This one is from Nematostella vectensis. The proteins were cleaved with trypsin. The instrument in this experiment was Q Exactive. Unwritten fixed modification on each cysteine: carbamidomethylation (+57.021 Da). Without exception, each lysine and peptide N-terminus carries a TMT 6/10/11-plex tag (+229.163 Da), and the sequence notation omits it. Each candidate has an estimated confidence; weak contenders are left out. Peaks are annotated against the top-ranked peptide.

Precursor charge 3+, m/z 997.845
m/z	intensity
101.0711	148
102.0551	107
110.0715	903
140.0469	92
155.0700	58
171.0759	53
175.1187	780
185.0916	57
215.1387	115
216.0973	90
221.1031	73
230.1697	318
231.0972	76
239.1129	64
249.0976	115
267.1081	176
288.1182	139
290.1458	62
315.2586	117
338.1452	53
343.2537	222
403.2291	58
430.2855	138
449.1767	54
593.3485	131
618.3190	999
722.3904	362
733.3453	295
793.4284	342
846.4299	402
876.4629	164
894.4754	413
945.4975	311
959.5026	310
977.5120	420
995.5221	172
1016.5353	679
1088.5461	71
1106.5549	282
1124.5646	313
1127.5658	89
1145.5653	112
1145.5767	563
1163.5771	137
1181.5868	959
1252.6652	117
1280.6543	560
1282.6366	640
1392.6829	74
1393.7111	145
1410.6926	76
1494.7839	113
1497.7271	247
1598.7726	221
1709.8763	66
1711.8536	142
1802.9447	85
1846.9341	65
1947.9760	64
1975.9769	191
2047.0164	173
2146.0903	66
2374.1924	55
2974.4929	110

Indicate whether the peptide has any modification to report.
Nope.

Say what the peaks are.
101.0711 (Q immonium), 102.0551 (E immonium), 110.0715 (H immonium), 175.1187 (y1), 215.1387 (LT internal), 216.0973 (SQ internal), 230.1697 (whole tag), 231.0972 (TE internal), 239.1129 (HE-CO internal), 249.0976 (HE-H2O internal), 267.1081 (HE internal), 288.1182 (TEG internal), 290.1458 (y2), 315.2586 (a1), 338.1452 (HEA internal), 343.2537 (b1), 403.2291 (y3), 430.2855 (b2), 593.3485 (b3), 618.3190 (y5), 722.3904 (b4), 733.3453 (y6), 793.4284 (b5), 846.4299 (y7), 876.4629 (b6-H2O), 894.4754 (b6), 945.4975 (y8), 977.5120 (b7-H2O), 995.5221 (b7), 1016.5353 (y9), 1106.5549 (b8-H2O), 1124.5646 (b8), 1127.5658 (y10-H2O), 1145.5767 (y10), 1163.5771 (b9-H2O), 1181.5868 (b9), 1252.6652 (a10), 1280.6543 (b10), 1282.6366 (y11), 1392.6829 (y12-H2O), 1410.6926 (y12), 1494.7839 (b12), 1497.7271 (y13), 1598.7726 (y14), 1709.8763 (b14), 1711.8536 (y15), 1846.9341 (b15), 1947.9760 (a16), 1975.9769 (b16), 2047.0164 (b17), 2146.0903 (b18), 2374.1924 (b20)

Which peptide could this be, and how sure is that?
LSYEATTEGVLTSQHEAVIDSQIDR
P(correct): 99%

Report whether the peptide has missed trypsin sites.
Zero.

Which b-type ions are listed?
b1, b2, b3, b4, b5, b6, b7, b8, b9, b10, b12, b14, b15, b16, b17, b18 and b20.